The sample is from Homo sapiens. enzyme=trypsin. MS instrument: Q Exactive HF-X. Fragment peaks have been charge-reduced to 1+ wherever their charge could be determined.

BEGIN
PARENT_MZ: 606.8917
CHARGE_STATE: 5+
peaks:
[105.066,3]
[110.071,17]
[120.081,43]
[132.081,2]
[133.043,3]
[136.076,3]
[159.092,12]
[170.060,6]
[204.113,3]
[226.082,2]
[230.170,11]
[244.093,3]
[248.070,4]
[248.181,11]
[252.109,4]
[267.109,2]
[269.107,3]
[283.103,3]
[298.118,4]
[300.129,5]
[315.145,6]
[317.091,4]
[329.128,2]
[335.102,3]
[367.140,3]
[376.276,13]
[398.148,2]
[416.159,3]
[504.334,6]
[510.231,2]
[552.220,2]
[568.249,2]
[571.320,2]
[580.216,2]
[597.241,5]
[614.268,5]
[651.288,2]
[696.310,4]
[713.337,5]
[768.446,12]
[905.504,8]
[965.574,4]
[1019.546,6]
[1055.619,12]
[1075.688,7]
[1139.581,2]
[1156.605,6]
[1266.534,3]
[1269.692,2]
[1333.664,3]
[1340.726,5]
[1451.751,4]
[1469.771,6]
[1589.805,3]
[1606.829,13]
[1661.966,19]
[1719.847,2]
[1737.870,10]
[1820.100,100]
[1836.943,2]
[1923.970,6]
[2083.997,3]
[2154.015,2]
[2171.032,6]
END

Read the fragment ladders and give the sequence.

The precursor appears at m/z 606.8917 with charge 5+; its neutral mass is 3029.422 Da.

y series | from C-terminus | start H2O + H+ (19.018):
y1 376.276: +357.258 = K(+229.16)
y2 504.334: +128.058 = Q
y4 768.446: +264.112 = possibly T + Y
y5 905.504: +137.058 = H
y6 1019.546: +114.042 = N
y7 1156.605: +137.059 = H
y8 1269.692: +113.087 = L/I
y9 1340.726: +71.034 = A
y10 1469.771: +129.045 = E
y11 1606.829: +137.058 = H
y12 1737.870: +131.041 = M
y13 1836.943: +99.073 = V
y14 1923.970: +87.027 = S
y15 2083.997: +160.027 = C(+57.02)
y16 2171.032: +87.035 = S
Final y -> MH+: 859.40 = an unread stretch

b ladder as read from the N-terminus, with a proton (1.007) as the base:
b2 315.145: +314.138 = possibly Q + W
b 614.268: +299.123 = an unread stretch
b 713.337: +99.069 = V

From b 713.337, y 2171.032 and the neutral mass: 147.07 = F

What the steps support is {314.138}{299.123}VFSC(cam)SVMHEALHNH{264.112}QK(tmt); they leave the rest open. Leu and Ile weigh the same, so both are written L.

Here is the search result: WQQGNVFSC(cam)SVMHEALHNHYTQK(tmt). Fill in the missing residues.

314.138 Da is WQ, whose residues add up to 314.138.
299.123 Da is QGN, whose residues add up to 299.123.
264.112 Da is YT, whose residues add up to 264.111.
The whole peptide comes to 3029.423 Da, against 3029.422 measured.

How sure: 99%
Identified fragments: 376.276 [y1]; 504.334 [y2]; 768.446 [y4]; 905.504 [y5]; 1019.546 [y6]; 1156.605 [y7]; 1269.692 [y8]; 1340.726 [y9]; 1469.771 [y10]; 1606.829 [y11]; 1737.870 [y12]; 1836.943 [y13]; 1923.970 [y14]; 2083.997 [y15]; 2171.032 [y16]; 315.145 [b2]; 614.268 [b5]; 713.337 [b6]; 1139.581 [y7-NH3]; 1451.751 [y10-H2O]; 1589.805 [y11-NH3]; 1719.847 [y12-H2O]; 2154.015 [y16-NH3]; 298.118 [b2-NH3]; 597.241 [b5-NH3]; 696.310 [b6-NH3]; 248.070 [internal-SC(cam)]; 252.109 [internal-HN]; 267.109 [internal-HE]; 269.107 [internal-MH]; 300.129 [internal-QGN]; 317.091 [internal-SC(cam)S-H2O]; 335.102 [internal-SC(cam)S]; 398.148 [internal-MHE]; 110.071 [Imm-H]; 120.081 [Imm-F]; 133.043 [Imm-C(cam)]; 136.076 [Imm-Y]; 159.092 [Imm-W]; 230.170 [intact tag]